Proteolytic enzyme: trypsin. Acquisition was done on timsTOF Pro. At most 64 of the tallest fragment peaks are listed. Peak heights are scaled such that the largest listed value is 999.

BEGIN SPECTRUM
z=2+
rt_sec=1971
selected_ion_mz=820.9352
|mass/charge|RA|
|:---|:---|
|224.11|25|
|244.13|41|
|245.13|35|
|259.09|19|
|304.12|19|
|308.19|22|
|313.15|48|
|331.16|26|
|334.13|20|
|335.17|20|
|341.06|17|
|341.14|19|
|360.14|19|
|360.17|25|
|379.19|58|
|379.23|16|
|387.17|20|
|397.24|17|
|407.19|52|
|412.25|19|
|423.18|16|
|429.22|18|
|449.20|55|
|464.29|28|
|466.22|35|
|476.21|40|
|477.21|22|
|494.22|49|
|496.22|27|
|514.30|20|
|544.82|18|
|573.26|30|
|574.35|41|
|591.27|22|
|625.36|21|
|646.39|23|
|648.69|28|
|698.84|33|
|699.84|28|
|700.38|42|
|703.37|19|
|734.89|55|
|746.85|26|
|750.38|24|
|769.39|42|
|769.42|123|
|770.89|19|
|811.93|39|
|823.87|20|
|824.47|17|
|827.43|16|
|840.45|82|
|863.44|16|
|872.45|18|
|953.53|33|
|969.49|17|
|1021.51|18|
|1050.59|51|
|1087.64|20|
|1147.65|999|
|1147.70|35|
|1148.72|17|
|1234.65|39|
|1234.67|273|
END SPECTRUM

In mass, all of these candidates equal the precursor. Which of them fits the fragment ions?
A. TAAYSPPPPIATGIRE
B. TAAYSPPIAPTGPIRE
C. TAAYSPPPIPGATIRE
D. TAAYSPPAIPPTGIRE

Choice B (TAAYSPPIAPTGPIRE).

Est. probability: 99%
Identified fragments: b3 at 244.13; internal-PPIA at 379.23; b4 at 407.19; b5-18 at 476.21; b5 at 494.22; y4 at 514.30; b6-18 at 573.26; b6 at 591.27; y14^2 at 734.89; y7 at 769.42; precursor-18^2 at 811.93; y8 at 840.45; b9 at 872.45; y9 at 953.53; b10 at 969.49; y10 at 1050.59; y11 at 1147.65; y12 at 1234.67